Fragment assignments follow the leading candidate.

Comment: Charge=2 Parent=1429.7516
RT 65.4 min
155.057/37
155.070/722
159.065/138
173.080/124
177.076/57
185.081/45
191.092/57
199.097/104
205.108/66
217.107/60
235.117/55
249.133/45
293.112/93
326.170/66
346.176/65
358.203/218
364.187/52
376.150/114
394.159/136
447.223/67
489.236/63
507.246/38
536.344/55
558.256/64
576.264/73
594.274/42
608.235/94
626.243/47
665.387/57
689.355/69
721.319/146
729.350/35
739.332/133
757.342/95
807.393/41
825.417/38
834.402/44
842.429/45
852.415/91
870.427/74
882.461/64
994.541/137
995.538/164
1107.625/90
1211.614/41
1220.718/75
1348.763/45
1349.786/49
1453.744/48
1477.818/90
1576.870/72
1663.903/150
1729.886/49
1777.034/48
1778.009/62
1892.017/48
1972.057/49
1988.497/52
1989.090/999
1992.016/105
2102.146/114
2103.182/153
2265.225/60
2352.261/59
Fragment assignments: y4 at 536.34, y5 +E at 665.39, y8 +SEI at 994.54, y9 +L at 1107.63, y10 +L at 1220.72, y11 +Q at 1348.76, y12 +E at 1477.82, y13 +V at 1576.87, y14 +S at 1663.90, y16 +DL at 1892.02, y17 +P at 1989.09, y18 +L at 2102.15, y19 +Y at 2265.23, y20 +S at 2352.26, b2 +YE at 293.11, b3 +T at 394.16, b4 +L at 507.25, b5 +S at 594.27, b6 +Y at 757.34, b7 +L at 870.43, y17-NH3 at 1972.06, b3-H2O at 376.15, b4-H2O at 489.24, b5-H2O at 576.26, b6-H2O at 739.33, b7-H2O at 852.42, a7 at 842.43, int LPD at 326.17, int LSY-H2O at 346.18, int LSY at 364.19, y8 isotope at 995.54
Proposed sequence: YETLSYLPDLSVEQLLSEIEYLLK - 99%
Modifications: none | Calculated monoisotopic mass: 2857.4889 Da | Precursor mass error: -0.1 ppm | Intensity explained: 53% | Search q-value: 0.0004 | From protein: Ribulose bisphosphate carboxylase small subunit, chloroplastic (rbcS, A0A0S4IJL0) | Observed mass: 2857.489 Da | Residues whose order the peaks leave open: Y1-E2, D9-L10, S17-I19, Y21-K24

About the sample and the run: Sample organism: Nicotiana benthamiana. Recorded for this sample: material: leaf; treatment: AZD-8055 (TOR inhibitor); dose: 10 µM. The proteins underwent trypsin digestion. These are HCD spectra acquired on Q Exactive.